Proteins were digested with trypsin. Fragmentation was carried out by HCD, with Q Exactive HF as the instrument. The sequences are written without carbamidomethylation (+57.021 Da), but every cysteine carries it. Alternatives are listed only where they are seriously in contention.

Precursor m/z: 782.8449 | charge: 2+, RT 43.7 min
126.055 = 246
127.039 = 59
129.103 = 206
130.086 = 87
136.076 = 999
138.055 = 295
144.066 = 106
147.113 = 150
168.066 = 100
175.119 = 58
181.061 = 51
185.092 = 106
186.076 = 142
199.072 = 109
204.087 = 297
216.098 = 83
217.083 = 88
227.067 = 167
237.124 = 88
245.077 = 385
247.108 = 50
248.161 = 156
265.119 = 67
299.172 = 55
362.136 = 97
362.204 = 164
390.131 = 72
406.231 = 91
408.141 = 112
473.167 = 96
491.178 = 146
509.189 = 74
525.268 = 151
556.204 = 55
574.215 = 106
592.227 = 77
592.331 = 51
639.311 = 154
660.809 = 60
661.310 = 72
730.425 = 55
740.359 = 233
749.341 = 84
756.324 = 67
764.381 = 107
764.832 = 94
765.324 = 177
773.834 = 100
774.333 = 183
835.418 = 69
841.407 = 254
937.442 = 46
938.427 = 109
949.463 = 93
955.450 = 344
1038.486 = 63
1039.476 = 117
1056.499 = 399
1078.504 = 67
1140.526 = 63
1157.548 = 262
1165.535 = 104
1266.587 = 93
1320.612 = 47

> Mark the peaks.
{"y1+": 147.113, "y2+": 248.161, "y3+": 362.204, "y4+": 525.268, "y5+": 639.311, "y6+": 740.359, "y7+": 841.407, "y8+": 955.450, "y9+": 1056.499, "y10+": 1157.548, "y11+": 1320.612, "y11++": 660.809, "b2+": 245.077, "b3+": 408.141, "b4+": 509.189, "y1-H2O+": 129.103, "y1-NH3+": 130.086, "y8-H2O+": 937.442, "y8-NH3+": 938.427, "y9-H2O+": 1038.486, "y9-NH3+": 1039.476, "y10-NH3+": 1140.526, "b2-H2O+": 227.067, "b3-H2O+": 390.131, "b4-H2O+": 491.178, "b5-H2O+": 592.227, "a2+": 217.083, "prec-H2O++": 773.834, "prec-NH3++": 774.333, "internal TN": 216.098, "internal YT-CO": 237.124, "internal YT-H2O": 247.108, "internal YT": 265.119, "immonium Y": 136.076, "y11++ 13C": 661.310}

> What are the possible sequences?
EDYTTNTTNYNTK [almost certain]

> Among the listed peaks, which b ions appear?
b2, b3 and b4.